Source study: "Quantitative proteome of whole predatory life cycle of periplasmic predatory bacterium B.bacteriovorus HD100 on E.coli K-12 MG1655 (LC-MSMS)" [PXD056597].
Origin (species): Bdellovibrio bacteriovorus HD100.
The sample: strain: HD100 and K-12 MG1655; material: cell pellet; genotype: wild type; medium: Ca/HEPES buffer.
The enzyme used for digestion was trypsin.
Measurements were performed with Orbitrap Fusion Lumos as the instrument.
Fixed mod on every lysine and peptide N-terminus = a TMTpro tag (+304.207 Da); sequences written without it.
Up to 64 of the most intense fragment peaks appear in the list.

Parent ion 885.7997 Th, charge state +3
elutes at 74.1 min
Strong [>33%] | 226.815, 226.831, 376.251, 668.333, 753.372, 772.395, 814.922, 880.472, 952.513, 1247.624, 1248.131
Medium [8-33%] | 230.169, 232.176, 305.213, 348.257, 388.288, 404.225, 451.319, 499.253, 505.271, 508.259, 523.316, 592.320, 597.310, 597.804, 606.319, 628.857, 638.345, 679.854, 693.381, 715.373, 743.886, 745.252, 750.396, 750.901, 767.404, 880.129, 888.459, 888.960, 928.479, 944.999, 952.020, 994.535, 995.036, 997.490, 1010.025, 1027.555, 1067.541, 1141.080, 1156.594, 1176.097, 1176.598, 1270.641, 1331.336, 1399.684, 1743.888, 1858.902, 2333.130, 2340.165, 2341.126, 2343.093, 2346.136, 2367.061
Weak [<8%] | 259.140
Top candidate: AFDDAKENEFLVYTQTR [firm]
Formula: C107[13C]14H185N25[15N]4O37
Precursor error: -2.4 ppm
Backbone bonds with an ion: 13 of 16
Organism: Bdellovibrio bacteriovorus
Observed mass: 2654.377 Da
Assignments: 404.225 y3 +QTR | 505.271 y4 +T | 668.333 y5 +Y | 767.404 y6 +V | 1027.555 y8 +FL | 1156.594 y9 +E | 1270.641 y10 +N | 1399.684 y11 +E | 952.020 y13 2+ +AK | 376.251 b1 +A | 523.316 b2 +F | 638.345 b3 +D | 753.372 b4 +D | 628.857 b6 2+ +AK | 693.381 b7 2+ +E | 750.396 b8 2+ +N | 814.922 b9 2+ +E | 888.459 b10 2+ +F | 944.999 b11 2+ +L | 994.535 b12 2+ +V | 259.140 y2-NH3 | 1067.541 b13-NH3 2+ | 348.257 a1 | 880.129 precursor-NH3 3+ | 305.213 cleaved tag | 750.901 b8 2+ 13C | 888.960 b10 2+ 13C | 952.513 y13 2+ 13C | 995.036 b12 2+ 13C